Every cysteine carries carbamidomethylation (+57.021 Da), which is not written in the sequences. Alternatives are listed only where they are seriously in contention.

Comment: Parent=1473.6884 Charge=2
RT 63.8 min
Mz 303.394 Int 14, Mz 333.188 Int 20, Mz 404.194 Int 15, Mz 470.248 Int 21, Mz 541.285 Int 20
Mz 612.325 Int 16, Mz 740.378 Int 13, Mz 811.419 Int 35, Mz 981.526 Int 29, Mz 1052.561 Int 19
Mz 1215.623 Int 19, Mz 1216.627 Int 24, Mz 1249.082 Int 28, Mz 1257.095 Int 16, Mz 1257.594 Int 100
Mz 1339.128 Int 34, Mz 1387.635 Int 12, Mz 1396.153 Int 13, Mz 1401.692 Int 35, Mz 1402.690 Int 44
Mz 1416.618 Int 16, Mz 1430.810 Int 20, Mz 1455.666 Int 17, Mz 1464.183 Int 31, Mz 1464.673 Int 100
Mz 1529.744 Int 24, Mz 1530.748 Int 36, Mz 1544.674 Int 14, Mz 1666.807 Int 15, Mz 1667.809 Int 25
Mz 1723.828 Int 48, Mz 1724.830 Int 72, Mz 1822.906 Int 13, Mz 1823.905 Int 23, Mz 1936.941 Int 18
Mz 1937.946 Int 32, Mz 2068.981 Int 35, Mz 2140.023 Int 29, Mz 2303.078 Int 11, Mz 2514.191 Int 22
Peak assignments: y3 +SAR = 333.188, y4 +H = 470.248, y5 +A = 541.285, y6 +A = 612.325, y7 +Q = 740.378, y8 +A = 811.419, y10 +GI = 981.526, y11 +A = 1052.561, y12 +Y = 1215.623, y14 +GE = 1401.692, y15 +Q = 1529.744, y16 +H = 1666.807, y17 +G = 1723.828, y18 +V = 1822.906, y19 +N[+0.9840] = 1937.946, y20 +M = 2068.981, y21 +A = 2140.023, y22 +Y = 2303.078, y24 +PN = 2514.191, y24^2+ = 1257.594, y25^2+ +Y = 1339.128, y26^2+ +N = 1396.153, b13 = 1416.618, b14 +Q = 1544.674, y24-NH3^2+ = 1249.082, y26-NH3^2+ = 1387.635, p-H2O^2+ = 1464.183, p-NH3^2+ = 1464.673, y12 13C = 1216.627, y14 13C = 1402.690, y15 13C = 1530.748, y16 13C = 1667.809, y17 13C = 1724.830, y18 13C = 1823.905
Interpretation: GPNYPNYAMN[+0.9840]VGHQGEYAGIAQAAHSAR via the M+1 peak [80%]; else GPNYPNYAMNVGHQGEYAGIAQAAHSAR via the M+2 peak [5%]

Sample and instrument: Organism of origin: Methanococcus maripaludis. The sample: strain: JJ (DSM 2067); genome: CP026606; material: cells; medium: McSe medium. The proteins had been digested by trypsin. Instrument: Q Exactive, HCD.